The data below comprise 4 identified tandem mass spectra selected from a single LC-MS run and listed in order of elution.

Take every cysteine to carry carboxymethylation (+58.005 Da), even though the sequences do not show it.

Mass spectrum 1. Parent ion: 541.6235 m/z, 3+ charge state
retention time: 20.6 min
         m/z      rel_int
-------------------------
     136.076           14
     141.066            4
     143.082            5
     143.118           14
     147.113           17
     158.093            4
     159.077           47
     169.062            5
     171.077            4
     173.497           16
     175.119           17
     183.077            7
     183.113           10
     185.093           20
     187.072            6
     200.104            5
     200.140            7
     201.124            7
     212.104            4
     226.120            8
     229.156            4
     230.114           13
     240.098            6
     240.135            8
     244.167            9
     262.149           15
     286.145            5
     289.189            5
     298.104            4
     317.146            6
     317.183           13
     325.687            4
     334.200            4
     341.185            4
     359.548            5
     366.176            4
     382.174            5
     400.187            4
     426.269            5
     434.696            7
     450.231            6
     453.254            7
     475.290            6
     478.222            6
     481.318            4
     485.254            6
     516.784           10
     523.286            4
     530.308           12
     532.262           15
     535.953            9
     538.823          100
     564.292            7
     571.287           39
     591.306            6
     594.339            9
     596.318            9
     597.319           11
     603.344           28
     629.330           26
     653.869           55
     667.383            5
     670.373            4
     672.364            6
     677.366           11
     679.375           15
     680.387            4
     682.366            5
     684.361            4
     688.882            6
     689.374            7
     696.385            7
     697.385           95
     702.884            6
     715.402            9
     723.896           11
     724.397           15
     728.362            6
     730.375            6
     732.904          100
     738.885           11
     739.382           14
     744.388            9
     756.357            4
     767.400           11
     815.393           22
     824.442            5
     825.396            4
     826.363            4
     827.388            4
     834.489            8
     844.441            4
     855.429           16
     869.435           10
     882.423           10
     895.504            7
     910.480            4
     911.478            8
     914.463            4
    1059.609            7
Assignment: SAASTEPQGPRPVLGR
Probability correct: 0.90
Fragment ions: y10^2 538.823; y14^2 732.904; y13^2 697.385; y12^2 653.869; b2 159.077; y11^2 603.344; y1 175.119; y14-NH3^2 724.397; b3 230.114; y10-NH3^2 530.308; y14-H2O^2 723.896; y11-H2O^2 594.339; precursor-NH3^3 535.953; int(PQ) 226.120; y8-NH3 834.489; y10-NH3 1059.609; b4 317.146; y8^2 426.269; int(AA) 143.082; b2-H2O 141.066; y1-NH3 158.093; b3-H2O 212.104; b5-H2O 400.187

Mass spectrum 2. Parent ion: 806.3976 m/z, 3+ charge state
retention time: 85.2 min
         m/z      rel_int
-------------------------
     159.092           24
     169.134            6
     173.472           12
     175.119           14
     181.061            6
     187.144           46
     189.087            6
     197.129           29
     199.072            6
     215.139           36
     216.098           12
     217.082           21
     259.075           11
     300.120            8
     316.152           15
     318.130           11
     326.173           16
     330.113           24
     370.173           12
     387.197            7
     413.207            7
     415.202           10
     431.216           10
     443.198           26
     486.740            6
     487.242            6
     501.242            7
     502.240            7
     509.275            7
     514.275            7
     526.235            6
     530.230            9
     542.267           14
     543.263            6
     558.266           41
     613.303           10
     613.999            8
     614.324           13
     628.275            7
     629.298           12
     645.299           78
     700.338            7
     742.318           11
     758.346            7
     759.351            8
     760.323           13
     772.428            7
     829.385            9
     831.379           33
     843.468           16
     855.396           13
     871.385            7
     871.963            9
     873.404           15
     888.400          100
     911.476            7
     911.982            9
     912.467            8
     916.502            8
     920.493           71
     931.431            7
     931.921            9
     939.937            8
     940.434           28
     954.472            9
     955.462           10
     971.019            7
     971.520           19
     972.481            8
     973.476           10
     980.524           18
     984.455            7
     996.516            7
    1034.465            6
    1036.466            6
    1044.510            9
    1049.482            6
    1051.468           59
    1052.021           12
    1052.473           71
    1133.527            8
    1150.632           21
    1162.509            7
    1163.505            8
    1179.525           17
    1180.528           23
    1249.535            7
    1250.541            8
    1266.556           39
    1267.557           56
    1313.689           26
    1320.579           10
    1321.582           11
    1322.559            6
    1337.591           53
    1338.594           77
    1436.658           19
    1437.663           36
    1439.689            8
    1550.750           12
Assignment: TDVCTPGGTTIYGLHALEQGGLR
Probability correct: 0.99
Fragment ions: y18^2 920.493; b12 1267.557; b14 1437.663; y12 1313.689; y11 1150.632; b2 217.082; y9 980.524; y8 843.468; b3 316.152; y1 175.119; int(GGT) 216.098; y17^2 871.963; y18-NH3^2 911.982; b12-H2O M+1 1250.541; b12-H2O 1249.535; y19^2 971.019; y18-H2O^2 911.476; y7 772.428; b2-H2O 199.072; a2 189.087

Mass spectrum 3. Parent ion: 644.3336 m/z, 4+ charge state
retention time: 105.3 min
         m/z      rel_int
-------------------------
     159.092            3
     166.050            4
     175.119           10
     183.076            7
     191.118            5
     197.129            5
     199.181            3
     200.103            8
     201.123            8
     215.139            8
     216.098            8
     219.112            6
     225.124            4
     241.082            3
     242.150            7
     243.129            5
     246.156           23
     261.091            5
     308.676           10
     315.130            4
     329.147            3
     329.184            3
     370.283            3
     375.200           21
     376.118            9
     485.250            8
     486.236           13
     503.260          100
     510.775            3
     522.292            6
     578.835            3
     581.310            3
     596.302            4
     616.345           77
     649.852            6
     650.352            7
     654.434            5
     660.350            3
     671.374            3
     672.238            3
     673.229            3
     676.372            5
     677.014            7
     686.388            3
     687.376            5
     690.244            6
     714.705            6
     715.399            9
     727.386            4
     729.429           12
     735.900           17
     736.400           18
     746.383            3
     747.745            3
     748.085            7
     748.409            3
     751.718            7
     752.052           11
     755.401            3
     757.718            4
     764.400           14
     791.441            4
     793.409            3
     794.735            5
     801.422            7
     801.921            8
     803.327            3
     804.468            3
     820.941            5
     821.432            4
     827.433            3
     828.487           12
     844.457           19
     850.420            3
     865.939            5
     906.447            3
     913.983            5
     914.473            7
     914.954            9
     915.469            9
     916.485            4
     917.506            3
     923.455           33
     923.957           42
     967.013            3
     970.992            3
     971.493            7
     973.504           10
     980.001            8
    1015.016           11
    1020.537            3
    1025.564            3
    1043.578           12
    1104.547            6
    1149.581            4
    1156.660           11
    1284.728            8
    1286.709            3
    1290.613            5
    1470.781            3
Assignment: KKLETDISQIQGEMEDIIQEAR
Probability correct: 0.99
Fragment ions: y4 503.260; y5 616.345; b16^2 M+1 923.957; b16^2 923.455; y2 246.156; y3 375.200; y7 844.457; b13^2 M+1 736.400; b13^2 735.900; y4-NH3 486.236; b7 828.487; y6 729.429; b9 1043.578; b10 1156.660; y8 973.504; y5^2 308.676; y1 175.119; b16-NH3^2 914.954; b6 715.399; int(MED) 376.118; b17^2 980.001; y4-H2O 485.250; int(IS) 201.123; int(SQ) 216.098; b11 1284.728; b14^2 M+1 801.921; b14^2 801.422; b17-NH3^2 971.493; int(QI) 242.150; y9 1104.547; b9^2 522.292; y4-H2O^2 243.129; b15^2 865.939; int(EM) 261.091; y11 1290.613; b13-NH3^2 727.386; int(QGE) 315.130; b10^2 578.835; b13 1470.781; b9-H2O 1025.564; b12^2 671.374; int(ISQ) 329.184; b3 370.283; y7-NH3 827.433; b17-H2O^2 970.992; int(QEA) 329.147

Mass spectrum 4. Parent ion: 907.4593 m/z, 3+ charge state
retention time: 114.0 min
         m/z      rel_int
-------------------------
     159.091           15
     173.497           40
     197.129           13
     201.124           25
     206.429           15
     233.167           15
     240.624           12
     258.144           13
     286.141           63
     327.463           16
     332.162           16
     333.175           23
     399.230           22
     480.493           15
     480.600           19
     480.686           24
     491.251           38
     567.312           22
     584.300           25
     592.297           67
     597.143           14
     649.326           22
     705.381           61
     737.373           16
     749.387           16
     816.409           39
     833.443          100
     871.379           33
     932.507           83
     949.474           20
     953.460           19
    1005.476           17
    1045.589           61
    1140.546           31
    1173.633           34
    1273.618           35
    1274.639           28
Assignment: GIDIYSVGIGDVDDQQLVQITGTADK
Probability correct: 0.90
Fragment ions: y8 833.443; y9 932.507; y6 592.297; b3 286.141; y10 1045.589; y7 705.381; y8-NH3 816.409; y5 491.251; y11 1173.633; y3 333.175; b6 649.326; b4 399.230; y18-H2O^2 949.474; a3 258.144

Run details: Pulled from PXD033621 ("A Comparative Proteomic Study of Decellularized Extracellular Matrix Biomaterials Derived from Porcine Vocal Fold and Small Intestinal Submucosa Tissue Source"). Origin (species): Sus scrofa. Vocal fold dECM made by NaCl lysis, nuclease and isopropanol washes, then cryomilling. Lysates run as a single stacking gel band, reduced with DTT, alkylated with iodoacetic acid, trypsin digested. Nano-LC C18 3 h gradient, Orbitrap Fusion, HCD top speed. Recorded for this sample: material: vocal fold; treatment: decellularized. Peptides were generated by digestion with trypsin. Recorded on Orbitrap Fusion.